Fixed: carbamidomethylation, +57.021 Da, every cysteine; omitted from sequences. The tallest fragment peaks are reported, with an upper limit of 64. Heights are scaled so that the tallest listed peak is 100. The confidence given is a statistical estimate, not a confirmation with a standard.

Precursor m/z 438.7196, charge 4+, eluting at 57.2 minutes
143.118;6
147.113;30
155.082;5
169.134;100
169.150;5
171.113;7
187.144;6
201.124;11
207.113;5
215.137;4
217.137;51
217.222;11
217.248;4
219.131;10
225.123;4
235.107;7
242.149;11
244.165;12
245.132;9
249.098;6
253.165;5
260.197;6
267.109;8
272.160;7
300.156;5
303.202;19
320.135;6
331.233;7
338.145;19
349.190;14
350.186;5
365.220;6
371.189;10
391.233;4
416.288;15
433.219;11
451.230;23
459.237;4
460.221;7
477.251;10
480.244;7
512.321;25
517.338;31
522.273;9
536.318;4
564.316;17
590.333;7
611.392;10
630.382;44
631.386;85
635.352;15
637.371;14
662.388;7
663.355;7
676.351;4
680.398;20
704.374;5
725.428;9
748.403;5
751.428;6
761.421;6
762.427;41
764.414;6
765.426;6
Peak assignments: no ion series assigned
Candidates, best first: unassigned

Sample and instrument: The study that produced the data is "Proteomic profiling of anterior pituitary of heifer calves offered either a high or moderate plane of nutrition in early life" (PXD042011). In terms of species, the sample is from Bos taurus. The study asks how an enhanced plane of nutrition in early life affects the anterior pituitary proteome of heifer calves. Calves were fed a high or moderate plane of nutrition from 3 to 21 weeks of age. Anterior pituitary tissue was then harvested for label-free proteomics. Conditions of this sample: material: anterior pituitary; time: 21 weeks of age. Proteolytic enzyme: trypsin. Run on Q Exactive HF, fragmented with HCD.